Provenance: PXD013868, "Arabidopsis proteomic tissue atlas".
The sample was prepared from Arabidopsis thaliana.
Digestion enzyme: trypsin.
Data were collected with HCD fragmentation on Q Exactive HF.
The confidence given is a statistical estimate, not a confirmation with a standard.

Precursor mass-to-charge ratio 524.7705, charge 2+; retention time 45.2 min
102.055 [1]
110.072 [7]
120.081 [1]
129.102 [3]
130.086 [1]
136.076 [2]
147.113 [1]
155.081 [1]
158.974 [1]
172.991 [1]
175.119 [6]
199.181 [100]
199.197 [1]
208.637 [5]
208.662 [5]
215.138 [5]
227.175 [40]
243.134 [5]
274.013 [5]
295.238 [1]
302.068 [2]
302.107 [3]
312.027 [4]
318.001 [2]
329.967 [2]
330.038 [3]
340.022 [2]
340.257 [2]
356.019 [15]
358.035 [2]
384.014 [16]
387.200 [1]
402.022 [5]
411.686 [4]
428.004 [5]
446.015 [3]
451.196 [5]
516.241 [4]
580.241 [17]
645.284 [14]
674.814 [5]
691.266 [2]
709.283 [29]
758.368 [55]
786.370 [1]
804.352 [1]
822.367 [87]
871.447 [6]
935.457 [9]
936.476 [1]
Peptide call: IILEEM[+15.9949]ER
Est. probability: 99%
Formula: C44H77N11O16S; Theoretical neutral mass: 1047.5270 Da; Precursor error: -0.6 ppm; Measured neutral mass: 1047.526 Da
Marked peaks: a(2) 199.181, y(6) 822.367, y(6)-CH4SO 758.368, b(2) 227.175, y(5) 709.283, y(4) 580.241, y(5)-CH4SO 645.284, y(7) 935.457, y(1) 175.119, y(7)-CH4SO 871.447, internal LE-CO 215.138, y(3) 451.196, internal LE 243.134, y(6)++ 411.686, y(4)-CH4SO 516.241, b(3) 340.257, y(5)-H2O 691.266, imm E 102.055, y(3)-CH4SO 387.200, y(6)-H2O 804.352